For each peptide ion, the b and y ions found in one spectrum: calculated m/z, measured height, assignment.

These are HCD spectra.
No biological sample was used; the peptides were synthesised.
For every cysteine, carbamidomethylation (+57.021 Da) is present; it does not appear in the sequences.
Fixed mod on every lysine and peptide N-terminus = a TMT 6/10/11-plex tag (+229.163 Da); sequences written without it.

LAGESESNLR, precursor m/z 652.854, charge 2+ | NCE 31
[175.1190]=58 (y1)
[288.2030]=9 (y2)
[343.2543]=71 (b1)
[402.2459]=2 (y3)
[414.2914]=33 (b2)
[471.3128]=8 (b3)
[489.2780]=56 (y4)
[600.3555]=50 (b4)
[618.3206]=3 (y5)
[687.3875]=18 (b5)
[705.3526]=40 (y6)
[816.4301]=60 (b6)
[834.3952]=3 (y7)
[891.4166]=44 (y8)
[903.4621]=19 (b7)
[962.4537]=100 (y9)
[1017.5050]=55 (b8)
[1130.5891]=29 (b9)

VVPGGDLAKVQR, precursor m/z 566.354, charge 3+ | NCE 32
[175.1190]=17 (y1)
[303.1775]=2 (y2)
[329.2386]=25 (b1)
[380.2556]=1 (y4^2+)
[402.2459]=2 (y3)
[415.7741]=3 (y5^2+)
[428.3070]=37 (b2)
[472.3161]=100 (y6^2+)
[529.8296]=2 (y7^2+)
[558.3403]=3 (y8^2+)
[582.3813]=1 (b4)
[586.8511]=3 (y9^2+)
[635.3774]=83 (y10^2+)
[639.4027]=3 (b5)
[648.4080]=23 (b9^2+)
[684.9117]=41 (y11^2+)
[697.9422]=18 (b10^2+)
[754.4297]=58 (b6)
[759.5038]=2 (y4)
[761.9715]=27 (b11^2+)
[830.5410]=2 (y5)
[867.5137]=3 (b7)
[943.6250]=1 (y6)
[1172.6949]=1 (y9)
[1269.7477]=11 (y10)

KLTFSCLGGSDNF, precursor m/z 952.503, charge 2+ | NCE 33
[166.0863]=4 (y1)
[280.1292]=12 (y2)
[395.1561]=2 (y3)
[482.1881]=2 (y4)
[539.2096]=2 (y5)
[587.4281]=33 (b1)
[596.2311]=6 (y6)
[598.3491]=85 (b6^2+)
[654.8911]=51 (b7^2+)
[683.4019]=56 (b8^2+)
[700.5121]=17 (b2)
[709.3151]=4 (y7)
[711.9126]=48 (b9^2+)
[755.4286]=27 (b10^2+)
[801.5599]=17 (b3)
[812.9421]=100 (b11^2+)
[869.9636]=39 (b12^2+)
[948.6282]=15 (b4)
[1035.6603]=15 (b5)
[1195.6909]=17 (b6)
[1308.7750]=9 (b7)
[1365.7965]=9 (b8)
[1422.8179]=4 (b9)
[1509.8500]=2 (b10)
[1624.8770]=2 (b11)

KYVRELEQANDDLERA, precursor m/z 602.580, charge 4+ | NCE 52
[246.1561]=78 (y2)
[294.2177]=50 (b1^2+)
[335.8918]=34 (b4^3+)
[375.1987]=35 (y3)
[375.7494]=69 (b2^2+)
[378.9060]=15 (b5^3+)
[425.2836]=53 (b3^2+)
[459.6149]=24 (b7^3+)
[488.2827]=100 (y4)
[502.3011]=10 (b8^3+)
[503.3341]=11 (b4^2+)
[567.8554]=13 (b5^2+)
[587.4281]=22 (b1)
[603.3097]=33 (y5)
[624.3975]=7 (b6^2+)
[688.9188]=24 (b7^2+)
[718.3366]=11 (y6)
[750.4915]=9 (b2)
[752.9481]=9 (b8^2+)
[832.3795]=11 (y7)
[903.4166]=10 (y8)

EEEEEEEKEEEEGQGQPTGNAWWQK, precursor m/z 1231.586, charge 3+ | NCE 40
[359.2128]=33 (b1)
[376.2757]=96 (y1)
[488.2554]=15 (b2)
[504.3343]=69 (y2)
[617.2980]=35 (b3)
[690.4136]=100 (y3)
[746.3406]=32 (b4)
[810.3881]=23 (b9^2+)
[874.9094]=11 (b10^2+)
[875.3832]=39 (b5)
[876.4929]=46 (y4)
[939.4307]=40 (b11^2+)
[947.5300]=24 (y5)
[1003.9520]=23 (b12^2+)
[1004.4258]=44 (b6)
[1032.4626]=23 (b13^2+)
[1096.4919]=27 (b14^2+)
[1118.5945]=30 (y7)
[1125.0027]=16 (b15^2+)
[1133.4684]=43 (b7)
[1189.0320]=24 (b16^2+)
[1316.6949]=52 (y9)

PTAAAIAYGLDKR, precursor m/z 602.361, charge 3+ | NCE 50
[175.1190]=76 (y1)
[266.6920]=39 (y2^2+)
[428.2707]=30 (b2)
[499.3078]=71 (b3)
[532.3768]=55 (y2)
[570.3448]=100 (b4)
[641.3820]=85 (b5)
[754.4661]=16 (b6)
[817.5093]=4 (y5)
[825.5032]=6 (b7)
[980.5726]=3 (y6)
[1051.6097]=3 (y7)

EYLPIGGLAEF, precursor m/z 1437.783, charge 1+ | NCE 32
[359.2128]=22 (b1)
[366.1660]=2 (y3)
[522.2761]=61 (b2)
[635.3602]=100 (b3)
[732.4130]=20 (b4)
[803.4298]=19 (y8)
[845.4970]=28 (b5)
[902.5185]=13 (b6)
[916.5139]=4 (y9)
[959.5400]=23 (b7)
[1072.6240]=23 (b8)
[1143.6611]=16 (b9)
[1272.7037]=14 (b10)

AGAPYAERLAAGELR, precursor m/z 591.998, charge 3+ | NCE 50
[175.1190]=89 (y1)
[288.2030]=61 (y2)
[301.2073]=16 (b1)
[358.2288]=41 (b2)
[417.2456]=2 (y3)
[429.2659]=100 (b3)
[443.2669]=1 (y8^2+)
[474.2671]=5 (y4)
[523.2850]=4 (b8^2+)
[526.3187]=6 (b4)
[545.3042]=7 (y5)
[615.3456]=2 (b10^2+)
[616.3413]=10 (y6)
[689.3820]=15 (b5)
[729.4254]=7 (y7)
[760.4191]=5 (b6)
[889.4617]=3 (b7)

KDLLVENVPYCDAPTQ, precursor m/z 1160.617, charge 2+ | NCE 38
[147.0764]=45 (y1)
[248.1241]=55 (y2)
[345.1768]=100 (y3)
[416.2140]=17 (y4)
[587.4281]=23 (b1)
[685.4264]=37 (b8^2+)
[691.2715]=1 (y6)
[702.4550]=61 (b2)
[733.9528]=1 (b9^2+)
[815.5391]=27 (b3)
[928.6232]=39 (b4)
[951.3876]=4 (y8)
[953.0132]=4 (b12^2+)
[1027.6915]=27 (b5)
[1156.7341]=24 (b6)
[1270.7771]=66 (b7)
[1369.8456]=20 (b8)

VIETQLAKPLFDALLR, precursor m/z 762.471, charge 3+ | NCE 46
[175.1190]=78 (y1)
[288.2030]=10 (y2)
[329.2386]=75 (b1)
[401.2871]=7 (y3)
[442.3227]=35 (b2)
[472.3242]=100 (y4)
[571.3653]=44 (b3)
[587.3511]=7 (y5)
[671.4290]=21 (b8^2+)
[672.4130]=24 (b4)
[734.4196]=6 (y6)
[743.4714]=3 (y11^2+)
[776.4974]=4 (b10^2+)
[800.4716]=37 (b5)
[847.5036]=5 (y7)
[858.0245]=3 (y13^2+)
[907.5450]=9 (b12^2+)
[913.5556]=18 (b6)
[944.5564]=42 (y8)
[984.5927]=18 (b7)
[1301.8143]=4 (y9)